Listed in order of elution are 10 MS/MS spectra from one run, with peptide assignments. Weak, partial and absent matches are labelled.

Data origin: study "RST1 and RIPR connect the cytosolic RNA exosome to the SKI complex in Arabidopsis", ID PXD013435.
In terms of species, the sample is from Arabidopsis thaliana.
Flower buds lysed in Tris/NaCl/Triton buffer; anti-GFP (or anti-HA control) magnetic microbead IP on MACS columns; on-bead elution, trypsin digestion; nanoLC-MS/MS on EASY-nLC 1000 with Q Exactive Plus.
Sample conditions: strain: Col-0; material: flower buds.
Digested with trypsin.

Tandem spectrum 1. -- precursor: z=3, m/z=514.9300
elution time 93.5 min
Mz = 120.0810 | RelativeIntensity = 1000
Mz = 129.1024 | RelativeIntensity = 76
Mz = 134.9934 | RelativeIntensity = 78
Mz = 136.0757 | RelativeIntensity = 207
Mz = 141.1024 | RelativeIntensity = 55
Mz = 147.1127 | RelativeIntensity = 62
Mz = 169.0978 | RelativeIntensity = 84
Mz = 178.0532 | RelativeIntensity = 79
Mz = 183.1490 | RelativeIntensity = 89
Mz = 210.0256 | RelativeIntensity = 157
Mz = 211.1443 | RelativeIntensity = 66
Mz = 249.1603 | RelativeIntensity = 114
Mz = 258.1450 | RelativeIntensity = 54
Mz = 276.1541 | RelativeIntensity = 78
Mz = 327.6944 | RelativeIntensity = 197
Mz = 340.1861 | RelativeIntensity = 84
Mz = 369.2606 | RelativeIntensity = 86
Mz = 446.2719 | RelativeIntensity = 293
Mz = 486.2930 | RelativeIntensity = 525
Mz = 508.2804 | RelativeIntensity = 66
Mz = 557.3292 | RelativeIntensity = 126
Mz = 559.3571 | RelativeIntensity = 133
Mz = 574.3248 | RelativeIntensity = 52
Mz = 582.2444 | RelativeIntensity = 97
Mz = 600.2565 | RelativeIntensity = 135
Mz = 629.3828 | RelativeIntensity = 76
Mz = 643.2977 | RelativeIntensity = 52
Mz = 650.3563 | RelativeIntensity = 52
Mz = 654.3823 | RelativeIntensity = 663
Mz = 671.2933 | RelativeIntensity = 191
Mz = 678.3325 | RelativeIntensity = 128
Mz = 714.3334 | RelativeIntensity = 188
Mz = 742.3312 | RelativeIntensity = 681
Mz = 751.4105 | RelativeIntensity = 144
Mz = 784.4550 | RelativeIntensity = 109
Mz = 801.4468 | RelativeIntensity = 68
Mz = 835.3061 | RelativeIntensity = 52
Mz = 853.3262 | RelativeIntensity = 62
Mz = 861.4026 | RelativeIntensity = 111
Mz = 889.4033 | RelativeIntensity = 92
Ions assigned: imm(F) = 120.0810 | y1-H2O = 129.1024 | int. PA-CO = 141.1024 | y1 = 147.1127 | int. PA = 169.0978 | int. PI-CO = 183.1490 | int. PI = 211.1443 | y2-H2O = 258.1450 | y2 = 276.1541 | y6^2 = 327.6944 | int. PIE = 340.1861 | y4 = 486.2930 | int. PAPIE = 508.2804 | y5 = 557.3292 | b5-H2O = 582.2444 | b5 = 600.2565 | a6 = 643.2977 | y6 = 654.3823 | b6 = 671.2933 | a7 = 714.3334 | b7 = 742.3312 | y7 = 801.4468 | a8 = 861.4026 | b8 = 889.4033
Candidate peptides: {"C[Carbamidomethyl]RVN[Ammonia-loss]SAAFPAPIEK": "moderate"}
Measured neutral mass: 1541.768 Da

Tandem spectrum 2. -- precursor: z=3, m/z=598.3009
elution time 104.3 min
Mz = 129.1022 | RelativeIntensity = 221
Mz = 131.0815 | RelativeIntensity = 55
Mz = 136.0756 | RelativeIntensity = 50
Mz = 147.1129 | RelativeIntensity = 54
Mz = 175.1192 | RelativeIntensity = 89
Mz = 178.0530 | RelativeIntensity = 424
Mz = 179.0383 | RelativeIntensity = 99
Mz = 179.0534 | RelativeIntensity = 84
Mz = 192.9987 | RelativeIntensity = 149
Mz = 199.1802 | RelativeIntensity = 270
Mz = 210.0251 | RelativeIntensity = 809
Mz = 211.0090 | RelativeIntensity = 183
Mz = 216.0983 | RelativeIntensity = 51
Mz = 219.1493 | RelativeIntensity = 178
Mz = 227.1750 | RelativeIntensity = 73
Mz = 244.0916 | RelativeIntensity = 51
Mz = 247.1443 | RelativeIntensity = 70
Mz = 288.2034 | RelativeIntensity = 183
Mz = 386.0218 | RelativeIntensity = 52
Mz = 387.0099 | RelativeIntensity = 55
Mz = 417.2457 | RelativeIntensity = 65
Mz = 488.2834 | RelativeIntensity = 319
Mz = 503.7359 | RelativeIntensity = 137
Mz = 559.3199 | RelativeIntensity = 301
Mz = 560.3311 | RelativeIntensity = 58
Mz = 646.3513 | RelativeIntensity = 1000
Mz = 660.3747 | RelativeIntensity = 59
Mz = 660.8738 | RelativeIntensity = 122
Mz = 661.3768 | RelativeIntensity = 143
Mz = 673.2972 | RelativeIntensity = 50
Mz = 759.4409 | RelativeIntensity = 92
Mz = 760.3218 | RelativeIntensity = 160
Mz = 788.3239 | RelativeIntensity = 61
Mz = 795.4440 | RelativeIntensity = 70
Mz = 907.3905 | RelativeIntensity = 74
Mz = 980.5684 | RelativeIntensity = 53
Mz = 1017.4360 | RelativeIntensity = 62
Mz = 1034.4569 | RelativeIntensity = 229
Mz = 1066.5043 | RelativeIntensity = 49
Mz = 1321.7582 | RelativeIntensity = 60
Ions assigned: y1 = 175.1192 | int. DQ-CO = 216.0983 | a2 = 219.1493 | int. DQ = 244.0916 | b2 = 247.1443 | y2 = 288.2034 | y3 = 417.2457 | y4 = 488.2834 | y5 = 559.3199 | y6 = 646.3513 | y7 = 759.4409 | b9-NH3 = 1017.4360 | b9 = 1034.4569
Candidate peptides: {"VFDKDQN[Ammonia-loss]GFISAAELR": "low", "VFDKDQ[Ammonia-loss]NGFISAAELR": "very low"}
Measured neutral mass: 1791.881 Da

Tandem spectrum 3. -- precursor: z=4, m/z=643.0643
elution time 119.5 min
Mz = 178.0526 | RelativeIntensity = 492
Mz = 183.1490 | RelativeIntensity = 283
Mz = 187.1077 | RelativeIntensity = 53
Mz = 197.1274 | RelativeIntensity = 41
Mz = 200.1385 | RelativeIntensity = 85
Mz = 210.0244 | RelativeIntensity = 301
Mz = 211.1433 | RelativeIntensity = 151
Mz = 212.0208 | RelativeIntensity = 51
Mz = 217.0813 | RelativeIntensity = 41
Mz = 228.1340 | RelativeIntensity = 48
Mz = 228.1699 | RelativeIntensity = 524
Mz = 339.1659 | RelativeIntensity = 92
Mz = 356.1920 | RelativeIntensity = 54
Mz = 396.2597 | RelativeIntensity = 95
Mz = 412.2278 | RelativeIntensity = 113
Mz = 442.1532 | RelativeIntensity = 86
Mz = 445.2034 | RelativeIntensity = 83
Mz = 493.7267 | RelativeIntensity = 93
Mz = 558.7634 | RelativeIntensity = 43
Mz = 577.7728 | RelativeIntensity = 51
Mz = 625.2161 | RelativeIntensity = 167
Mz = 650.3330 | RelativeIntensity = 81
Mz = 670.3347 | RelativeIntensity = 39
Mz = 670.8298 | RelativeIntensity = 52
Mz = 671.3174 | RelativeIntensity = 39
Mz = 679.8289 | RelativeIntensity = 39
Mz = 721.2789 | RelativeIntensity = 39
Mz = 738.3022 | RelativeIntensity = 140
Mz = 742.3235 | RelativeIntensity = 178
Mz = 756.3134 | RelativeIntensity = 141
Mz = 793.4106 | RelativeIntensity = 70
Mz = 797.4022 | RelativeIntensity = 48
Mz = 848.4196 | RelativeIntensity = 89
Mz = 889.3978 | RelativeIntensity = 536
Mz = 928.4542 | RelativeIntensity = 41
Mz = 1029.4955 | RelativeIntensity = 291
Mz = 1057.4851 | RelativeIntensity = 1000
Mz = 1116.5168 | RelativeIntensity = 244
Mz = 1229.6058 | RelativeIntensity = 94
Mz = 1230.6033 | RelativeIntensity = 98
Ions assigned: int. QNL = 356.1920 | y3 = 412.2278 | b4 = 442.1532 | y9^2 = 558.7634 | b7-H2O = 625.2161 | y5 = 650.3330 | y11-H2O^2 = 670.3347 | b8-H2O = 738.3022 | b8 = 756.3134 | y6 = 797.4022 | y14-NH3^2 = 848.4196 | y8 = 1029.4955 | y9 = 1116.5168 | y10 = 1229.6058 | y10+i = 1230.6033
Candidate peptides: {"NPDDGGSIVQNLQISTMFTHHQK picked at isotope +2": "high"}
PTMs: none
Intensity explained: 28%
Measured neutral mass: 2568.228 Da (M+2 peak)

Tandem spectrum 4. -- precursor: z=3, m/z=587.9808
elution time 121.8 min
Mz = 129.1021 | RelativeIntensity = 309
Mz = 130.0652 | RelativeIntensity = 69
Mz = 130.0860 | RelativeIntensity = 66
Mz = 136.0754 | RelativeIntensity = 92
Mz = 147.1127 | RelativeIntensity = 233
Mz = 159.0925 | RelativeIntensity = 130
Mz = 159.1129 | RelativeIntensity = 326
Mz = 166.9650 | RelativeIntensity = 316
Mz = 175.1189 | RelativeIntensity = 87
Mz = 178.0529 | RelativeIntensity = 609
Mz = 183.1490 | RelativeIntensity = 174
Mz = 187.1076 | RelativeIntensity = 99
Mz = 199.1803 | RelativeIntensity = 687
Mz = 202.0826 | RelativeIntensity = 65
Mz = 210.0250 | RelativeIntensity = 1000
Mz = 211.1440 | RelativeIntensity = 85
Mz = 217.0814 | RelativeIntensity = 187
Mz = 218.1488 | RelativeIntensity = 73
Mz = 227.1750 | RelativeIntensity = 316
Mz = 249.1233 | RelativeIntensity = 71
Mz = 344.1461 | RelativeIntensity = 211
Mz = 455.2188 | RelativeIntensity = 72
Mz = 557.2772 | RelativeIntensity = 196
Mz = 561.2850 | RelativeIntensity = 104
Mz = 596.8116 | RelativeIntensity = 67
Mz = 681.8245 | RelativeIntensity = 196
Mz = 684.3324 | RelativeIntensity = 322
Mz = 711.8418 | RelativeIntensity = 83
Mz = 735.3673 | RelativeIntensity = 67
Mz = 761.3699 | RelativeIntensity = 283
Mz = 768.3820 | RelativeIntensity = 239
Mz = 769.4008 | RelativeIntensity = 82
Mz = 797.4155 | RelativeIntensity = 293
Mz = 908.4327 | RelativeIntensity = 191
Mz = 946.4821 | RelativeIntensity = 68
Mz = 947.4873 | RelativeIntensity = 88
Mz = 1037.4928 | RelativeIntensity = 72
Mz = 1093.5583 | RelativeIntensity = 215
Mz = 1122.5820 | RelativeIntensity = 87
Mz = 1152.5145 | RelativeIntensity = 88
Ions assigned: y1-H2O = 129.1021 | y1-NH3 = 130.0860 | y1 = 147.1127 | a2 = 199.1803 | y2 = 218.1488 | b2 = 227.1750 | int. LDD = 344.1461 | y5 = 561.2850 | y10^2 = 596.8116 | y12^2 = 711.8418 | y13^2 = 768.3820 | y8 = 946.4821 | y9 = 1093.5583
Candidate peptides: {"LLLDDVFEQKN[Deamidated]DIAK": "high"}
PTMs: deamidation on N11
Intensity explained: 33%
Measured neutral mass: 1760.921 Da

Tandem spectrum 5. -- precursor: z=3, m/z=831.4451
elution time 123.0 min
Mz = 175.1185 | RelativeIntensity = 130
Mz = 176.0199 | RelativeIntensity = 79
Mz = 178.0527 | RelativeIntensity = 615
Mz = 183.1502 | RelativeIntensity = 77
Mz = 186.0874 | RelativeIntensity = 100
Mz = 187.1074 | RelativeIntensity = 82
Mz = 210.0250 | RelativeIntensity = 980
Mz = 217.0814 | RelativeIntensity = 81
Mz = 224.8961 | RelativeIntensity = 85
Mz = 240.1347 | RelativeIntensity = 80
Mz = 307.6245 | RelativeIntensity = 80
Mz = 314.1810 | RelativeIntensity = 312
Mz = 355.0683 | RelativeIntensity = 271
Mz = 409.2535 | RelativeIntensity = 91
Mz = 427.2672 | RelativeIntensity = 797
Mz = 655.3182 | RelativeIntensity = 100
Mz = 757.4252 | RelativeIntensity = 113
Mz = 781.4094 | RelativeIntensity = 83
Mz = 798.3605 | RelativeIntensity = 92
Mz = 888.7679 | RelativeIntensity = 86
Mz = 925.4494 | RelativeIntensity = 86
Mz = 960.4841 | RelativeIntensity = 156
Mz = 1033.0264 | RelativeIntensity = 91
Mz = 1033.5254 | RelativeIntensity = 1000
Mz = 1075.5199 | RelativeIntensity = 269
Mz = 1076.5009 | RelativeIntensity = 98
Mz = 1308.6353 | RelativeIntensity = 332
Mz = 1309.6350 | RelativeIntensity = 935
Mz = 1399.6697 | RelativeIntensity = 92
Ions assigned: y1 = 175.1185 | b2 = 186.0874 | b3 = 314.1810 | b4-H2O = 409.2535 | b4 = 427.2672 | y11^2 = 655.3182 | y8 = 960.4841 | y19^2 = 1033.5254 | y9 = 1075.5199 | y11 = 1309.6350
Candidate peptides: {"GQKIPLFSAAGLPHN[Deamidated]EIAAQIC[Carbamidomethyl]R": "high"}
PTMs: deamidation on N15 and carbamidomethylation on C22
Intensity explained: 53%
Measured neutral mass: 2491.313 Da

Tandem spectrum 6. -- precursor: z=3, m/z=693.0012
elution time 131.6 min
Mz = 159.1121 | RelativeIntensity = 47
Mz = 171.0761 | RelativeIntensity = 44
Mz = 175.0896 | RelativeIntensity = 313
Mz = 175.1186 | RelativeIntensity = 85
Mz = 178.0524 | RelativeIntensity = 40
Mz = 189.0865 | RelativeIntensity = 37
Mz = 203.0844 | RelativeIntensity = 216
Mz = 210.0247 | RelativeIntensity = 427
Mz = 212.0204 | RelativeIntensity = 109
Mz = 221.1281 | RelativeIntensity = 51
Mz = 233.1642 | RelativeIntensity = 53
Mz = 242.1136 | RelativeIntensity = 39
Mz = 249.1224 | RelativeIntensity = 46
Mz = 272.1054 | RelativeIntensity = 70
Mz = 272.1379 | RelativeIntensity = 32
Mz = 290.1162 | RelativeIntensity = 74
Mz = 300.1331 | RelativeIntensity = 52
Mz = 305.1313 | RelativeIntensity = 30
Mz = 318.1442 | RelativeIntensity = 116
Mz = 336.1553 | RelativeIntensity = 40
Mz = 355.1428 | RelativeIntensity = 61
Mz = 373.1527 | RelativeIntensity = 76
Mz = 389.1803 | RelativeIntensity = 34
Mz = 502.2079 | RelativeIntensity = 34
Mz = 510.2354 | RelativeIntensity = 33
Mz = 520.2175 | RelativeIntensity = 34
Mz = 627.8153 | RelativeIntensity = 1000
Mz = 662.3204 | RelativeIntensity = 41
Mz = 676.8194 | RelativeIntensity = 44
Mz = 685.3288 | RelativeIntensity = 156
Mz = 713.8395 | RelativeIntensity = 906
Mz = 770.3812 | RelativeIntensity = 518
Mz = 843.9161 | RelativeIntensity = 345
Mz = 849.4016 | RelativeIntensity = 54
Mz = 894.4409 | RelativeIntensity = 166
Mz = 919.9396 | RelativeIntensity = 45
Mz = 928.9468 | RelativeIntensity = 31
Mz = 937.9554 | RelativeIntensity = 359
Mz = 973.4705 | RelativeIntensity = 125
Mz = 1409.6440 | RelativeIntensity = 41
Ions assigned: int. ST-H2O = 171.0761 | a2 = 175.0896 | y1 = 175.1186 | int. ST = 189.0865 | b2 = 203.0844 | int. TF-CO = 221.1281 | int. TF = 249.1224 | b3-H2O = 272.1054 | b3 = 290.1162 | int. STF-H2O = 318.1442 | int. STF = 336.1553 | b4-H2O = 373.1527 | b5-H2O = 520.2175 | y10^2 = 627.8153 | y11-NH3^2 = 676.8194 | y11^2 = 685.3288 | y12^2 = 713.8395 | y13^2 = 770.3812 | y14^2 = 843.9161 | y6-NH3 = 849.4016 | y15^2 = 894.4409 | y16-H2O^2 = 928.9468 | y16^2 = 937.9554 | y17^2 = 973.4705 | y12-NH3 = 1409.6440
Candidate peptides: {"MASTFIGN[Deamidated]STSIQEMFRR": "very high"}
PTMs: deamidation on N8
Intensity explained: 82%
Measured neutral mass: 2075.982 Da

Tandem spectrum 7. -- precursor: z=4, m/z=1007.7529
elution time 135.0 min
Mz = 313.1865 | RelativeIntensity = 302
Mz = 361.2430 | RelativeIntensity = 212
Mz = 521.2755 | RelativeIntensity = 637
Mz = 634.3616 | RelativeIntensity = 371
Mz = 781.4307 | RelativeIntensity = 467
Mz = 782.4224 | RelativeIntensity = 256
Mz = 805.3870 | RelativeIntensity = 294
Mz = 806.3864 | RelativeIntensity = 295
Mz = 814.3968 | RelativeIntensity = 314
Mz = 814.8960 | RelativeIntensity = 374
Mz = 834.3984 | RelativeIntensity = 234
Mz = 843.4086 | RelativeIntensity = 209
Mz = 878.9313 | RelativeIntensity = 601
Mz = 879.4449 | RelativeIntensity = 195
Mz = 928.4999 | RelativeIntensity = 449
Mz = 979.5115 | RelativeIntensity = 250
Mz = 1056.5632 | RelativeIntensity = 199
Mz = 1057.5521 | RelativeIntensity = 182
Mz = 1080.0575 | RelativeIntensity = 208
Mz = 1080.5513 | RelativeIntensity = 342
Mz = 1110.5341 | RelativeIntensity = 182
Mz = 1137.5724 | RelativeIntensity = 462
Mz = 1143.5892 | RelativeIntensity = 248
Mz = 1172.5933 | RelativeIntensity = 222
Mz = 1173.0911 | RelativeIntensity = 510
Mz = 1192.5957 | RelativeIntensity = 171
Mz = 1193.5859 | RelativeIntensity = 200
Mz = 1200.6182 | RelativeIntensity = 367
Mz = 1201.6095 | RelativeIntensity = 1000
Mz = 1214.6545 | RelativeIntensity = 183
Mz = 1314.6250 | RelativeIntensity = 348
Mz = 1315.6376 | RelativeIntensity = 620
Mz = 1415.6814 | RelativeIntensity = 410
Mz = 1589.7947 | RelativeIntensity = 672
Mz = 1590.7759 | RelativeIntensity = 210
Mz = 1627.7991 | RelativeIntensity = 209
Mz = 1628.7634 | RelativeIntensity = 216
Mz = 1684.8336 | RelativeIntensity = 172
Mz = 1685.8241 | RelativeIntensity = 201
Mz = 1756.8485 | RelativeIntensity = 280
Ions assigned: y3 = 361.2430 | y4 = 521.2755 | y5 = 634.3616 | y6 = 781.4307 | y14-H2O^2 = 805.3870 | y14^2 = 814.3968 | y14^2+i = 814.8960 | y15-NH3^2 = 834.3984 | y7 = 928.4999 | y8 = 1056.5632 | b20^2 = 1080.0575 | b20^2+i = 1080.5513 | y9 = 1143.5892 | b22^2 = 1172.5933 | b22^2+i = 1173.0911 | b10-H2O = 1192.5957 | b10-NH3 = 1193.5859 | y10 = 1200.6182 | y11 = 1315.6376 | y14 = 1627.7991
Candidate peptides: {"TFKDENFKLSHVGPGVLSMANAGPNTN[Deamidated]GSQFFIC[Carbamidomethyl]TIK": "low", "TFKDEN[Deamidated]FKLSHVGPGVLSMANAGPNTNGSQFFIC[Carbamidomethyl]TIK": "very low"}
Measured neutral mass: 4026.982 Da

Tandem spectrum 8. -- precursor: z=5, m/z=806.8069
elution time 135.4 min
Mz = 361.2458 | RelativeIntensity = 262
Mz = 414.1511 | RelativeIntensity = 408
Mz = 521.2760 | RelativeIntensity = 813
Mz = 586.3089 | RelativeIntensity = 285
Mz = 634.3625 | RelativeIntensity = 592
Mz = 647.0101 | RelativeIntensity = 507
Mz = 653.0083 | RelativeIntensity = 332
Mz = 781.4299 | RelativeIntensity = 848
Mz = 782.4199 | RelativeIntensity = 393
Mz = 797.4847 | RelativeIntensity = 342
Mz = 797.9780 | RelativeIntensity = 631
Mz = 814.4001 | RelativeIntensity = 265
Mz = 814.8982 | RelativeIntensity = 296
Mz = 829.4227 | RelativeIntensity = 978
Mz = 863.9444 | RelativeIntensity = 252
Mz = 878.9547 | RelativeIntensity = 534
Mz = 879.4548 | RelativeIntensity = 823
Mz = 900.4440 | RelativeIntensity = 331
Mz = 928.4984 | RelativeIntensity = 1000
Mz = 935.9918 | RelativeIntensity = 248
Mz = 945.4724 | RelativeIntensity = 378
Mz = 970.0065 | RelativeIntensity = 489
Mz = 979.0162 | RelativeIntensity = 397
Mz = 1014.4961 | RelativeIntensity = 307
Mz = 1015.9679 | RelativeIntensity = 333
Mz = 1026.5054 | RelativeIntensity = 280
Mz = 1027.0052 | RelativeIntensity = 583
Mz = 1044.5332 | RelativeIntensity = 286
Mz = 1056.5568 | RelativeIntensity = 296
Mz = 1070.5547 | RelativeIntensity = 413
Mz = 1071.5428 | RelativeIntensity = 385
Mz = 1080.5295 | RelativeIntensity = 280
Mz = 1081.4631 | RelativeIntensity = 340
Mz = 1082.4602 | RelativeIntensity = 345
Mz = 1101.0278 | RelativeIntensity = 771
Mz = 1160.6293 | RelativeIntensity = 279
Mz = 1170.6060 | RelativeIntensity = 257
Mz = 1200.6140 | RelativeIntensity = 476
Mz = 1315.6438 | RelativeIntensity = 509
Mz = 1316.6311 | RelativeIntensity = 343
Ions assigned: y3 = 361.2458 | y4 = 521.2760 | b16^3 = 586.3089 | y5 = 634.3625 | b18^3 = 653.0083 | y6 = 781.4299 | y14^2 = 814.4001 | y14^2+i = 814.8982 | b15^2 = 829.4227 | b16^2 = 878.9547 | b16^2+i = 879.4548 | y7 = 928.4984 | b18-H2O^2 = 970.0065 | b18^2 = 979.0162 | b19^2 = 1044.5332 | y8 = 1056.5568 | b20-NH3^2 = 1071.5428 | y10 = 1200.6140 | y11 = 1315.6438
Candidate peptides: {"TFKDENFKLSHVGPGVLSMANAGPNTN[Deamidated]GSQFFIC[Carbamidomethyl]TIK picked at isotope +2": "moderate", "TFKDENFKLSHVGPGVLSMANAGPNTNGSQFFIC[Carbamidomethyl]TIK picked at isotope +3": "very low"}
Measured neutral mass: 4028.998 Da (M+2 peak)

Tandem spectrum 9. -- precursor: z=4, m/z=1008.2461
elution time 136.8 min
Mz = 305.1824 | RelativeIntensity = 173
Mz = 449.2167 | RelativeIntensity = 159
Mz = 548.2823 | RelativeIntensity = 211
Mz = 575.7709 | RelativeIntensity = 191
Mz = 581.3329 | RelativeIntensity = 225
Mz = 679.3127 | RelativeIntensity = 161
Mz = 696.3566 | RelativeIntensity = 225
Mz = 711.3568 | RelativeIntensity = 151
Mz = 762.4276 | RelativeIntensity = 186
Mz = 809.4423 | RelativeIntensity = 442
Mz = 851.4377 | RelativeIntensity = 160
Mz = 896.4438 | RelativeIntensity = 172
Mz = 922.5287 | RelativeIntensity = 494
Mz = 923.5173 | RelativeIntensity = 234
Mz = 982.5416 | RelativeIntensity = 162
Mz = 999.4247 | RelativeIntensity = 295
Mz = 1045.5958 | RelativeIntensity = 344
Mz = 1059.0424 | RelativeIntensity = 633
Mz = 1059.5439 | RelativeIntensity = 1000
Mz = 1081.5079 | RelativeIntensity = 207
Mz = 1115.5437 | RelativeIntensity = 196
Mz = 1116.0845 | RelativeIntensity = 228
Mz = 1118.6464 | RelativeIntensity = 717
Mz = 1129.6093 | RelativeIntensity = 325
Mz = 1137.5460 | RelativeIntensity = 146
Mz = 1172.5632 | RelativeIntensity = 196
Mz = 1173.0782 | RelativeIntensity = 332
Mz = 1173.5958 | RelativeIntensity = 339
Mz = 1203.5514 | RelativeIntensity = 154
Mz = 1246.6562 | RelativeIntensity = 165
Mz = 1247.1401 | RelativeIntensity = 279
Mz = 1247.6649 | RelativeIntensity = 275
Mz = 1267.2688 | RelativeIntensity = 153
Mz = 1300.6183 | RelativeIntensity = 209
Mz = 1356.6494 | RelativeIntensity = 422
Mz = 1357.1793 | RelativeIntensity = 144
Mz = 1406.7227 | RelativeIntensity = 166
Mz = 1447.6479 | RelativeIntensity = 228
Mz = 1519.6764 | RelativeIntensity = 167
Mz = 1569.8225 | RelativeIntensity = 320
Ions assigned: y3 = 305.1824 | int. PVDH = 449.2167 | int. PVDHV = 548.2823 | b11-H2O^2 = 575.7709 | y5 = 581.3329 | y6 = 696.3566 | y7 = 809.4423 | b8 = 896.4438 | y8 = 922.5287 | y18^2 = 1059.0424 | y18^2+i = 1059.5439 | b10 = 1081.5079 | y10 = 1118.6464 | y20^2 = 1173.0782 | y23^2 = 1356.6494 | y12 = 1406.7227 | y13 = 1569.8225
Candidate peptides: {"VLAC[Carbamidomethyl]DLHSGQSM[Oxidation]GYFDIPVDHVYC[Carbamidomethyl]QPVILDYLASK picked at isotope +3": "high"}
PTMs: carbamidomethylation on C4, oxidation on M12 and carbamidomethylation on C24
Intensity explained: 55%
Measured neutral mass: 4028.955 Da (M+3 peak)

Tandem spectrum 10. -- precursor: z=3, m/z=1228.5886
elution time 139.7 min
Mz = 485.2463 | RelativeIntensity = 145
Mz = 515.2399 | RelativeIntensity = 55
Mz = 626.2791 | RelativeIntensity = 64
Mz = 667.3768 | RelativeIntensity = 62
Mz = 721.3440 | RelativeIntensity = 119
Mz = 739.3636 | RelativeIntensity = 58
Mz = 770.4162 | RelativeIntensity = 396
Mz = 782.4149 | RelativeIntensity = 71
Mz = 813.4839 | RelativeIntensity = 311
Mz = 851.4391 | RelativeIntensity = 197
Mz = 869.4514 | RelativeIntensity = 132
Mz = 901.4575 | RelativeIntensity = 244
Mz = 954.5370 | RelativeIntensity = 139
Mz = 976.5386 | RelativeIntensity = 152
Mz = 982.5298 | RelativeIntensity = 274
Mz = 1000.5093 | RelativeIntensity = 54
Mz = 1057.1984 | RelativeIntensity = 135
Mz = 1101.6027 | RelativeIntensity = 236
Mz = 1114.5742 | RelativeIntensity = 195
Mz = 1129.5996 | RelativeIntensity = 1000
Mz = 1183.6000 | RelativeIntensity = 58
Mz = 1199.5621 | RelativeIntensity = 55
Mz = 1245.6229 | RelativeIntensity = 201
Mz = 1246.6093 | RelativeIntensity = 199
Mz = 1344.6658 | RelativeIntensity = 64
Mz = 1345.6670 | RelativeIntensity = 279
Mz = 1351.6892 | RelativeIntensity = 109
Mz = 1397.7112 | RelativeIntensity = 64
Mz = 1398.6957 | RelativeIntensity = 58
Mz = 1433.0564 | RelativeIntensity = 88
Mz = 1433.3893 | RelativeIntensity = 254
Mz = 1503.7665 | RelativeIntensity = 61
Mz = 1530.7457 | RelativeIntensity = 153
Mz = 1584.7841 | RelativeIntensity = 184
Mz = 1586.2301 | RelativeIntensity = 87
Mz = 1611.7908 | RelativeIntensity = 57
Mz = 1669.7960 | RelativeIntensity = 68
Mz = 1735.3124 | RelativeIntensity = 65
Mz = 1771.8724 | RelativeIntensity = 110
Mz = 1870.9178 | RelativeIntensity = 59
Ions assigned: y7 = 770.4162 | y8 = 901.4575 | y9-H2O = 982.5298 | y9 = 1000.5093 | y10 = 1114.5742 | y11 = 1245.6229 | y12 = 1344.6658 | y25^2 = 1345.6670 | y13 = 1530.7457 | y30^2 = 1611.7908
Candidate peptides: {"NVMDMSSNLGGFAAALN[Deamidated]DKDVWVMNVMPVQSSPR picked at isotope +2": "low", "NVMDMSSNLGGFAAALNDKDVWVMNVMPVQSSPR picked at isotope +3": "low"}
Measured neutral mass: 3682.744 Da (M+2 peak)